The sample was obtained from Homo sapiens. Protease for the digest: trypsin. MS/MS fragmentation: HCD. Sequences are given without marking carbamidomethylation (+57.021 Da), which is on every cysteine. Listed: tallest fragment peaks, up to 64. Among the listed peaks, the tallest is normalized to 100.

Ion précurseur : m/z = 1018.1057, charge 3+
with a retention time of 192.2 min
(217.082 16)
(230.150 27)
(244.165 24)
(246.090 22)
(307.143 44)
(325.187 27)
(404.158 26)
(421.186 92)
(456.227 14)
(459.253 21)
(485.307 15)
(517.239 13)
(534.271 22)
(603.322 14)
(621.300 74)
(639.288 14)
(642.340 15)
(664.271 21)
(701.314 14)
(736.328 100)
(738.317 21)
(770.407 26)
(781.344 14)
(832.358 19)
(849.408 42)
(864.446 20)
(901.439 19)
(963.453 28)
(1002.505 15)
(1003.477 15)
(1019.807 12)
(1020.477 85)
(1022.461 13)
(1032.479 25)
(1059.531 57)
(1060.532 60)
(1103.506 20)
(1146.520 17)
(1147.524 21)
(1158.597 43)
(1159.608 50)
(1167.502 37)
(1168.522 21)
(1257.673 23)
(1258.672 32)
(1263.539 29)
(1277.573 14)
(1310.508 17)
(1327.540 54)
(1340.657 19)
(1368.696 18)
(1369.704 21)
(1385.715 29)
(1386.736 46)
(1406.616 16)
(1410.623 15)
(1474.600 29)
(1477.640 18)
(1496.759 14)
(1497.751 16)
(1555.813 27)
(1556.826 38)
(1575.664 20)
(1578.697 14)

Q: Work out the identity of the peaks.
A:
- y_2+, 307.14
- y_3+, 421.19
- y_4+, 534.27
- y_5+, 621.30
- y_6+, 736.33
- y_7+, 849.41
- y_8+, 963.45
- y_9+, 1020.48
- y_10+, 1167.50
- y_11+, 1327.54
- y_11++, 664.27
- y_12+, 1474.60
- y_13+, 1575.66
- b_2+, 217.08
- b_6+, 642.34
- b_7+, 770.41
- b_8+, 901.44
- b_9+, 1032.48
- b_10+, 1146.52
- b_11+, 1277.57
- b_11++, 639.29
- b_12+, 1406.62
- b_13+, 1477.64
- b_14+, 1578.70
- y_3-NH3+, 404.16
- y_4-NH3+, 517.24
- y_10-CH4SO+, 1103.51
- y_11-CH4SO+, 1263.54
- y_11-NH3+, 1310.51
- b_14-NH3++, 781.34
- int(TK), 230.15
- int(MN), 246.09
- int(PVQ), 325.19
- int(PVQM), 456.23
- int(PVQMMN), 701.31
- b_10+ 13C, 1147.52

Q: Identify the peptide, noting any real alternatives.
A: TDTKPVQMMNMEATFCM[Oxidation]GNIDSINCK (confidence 99%)

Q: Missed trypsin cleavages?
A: Zero.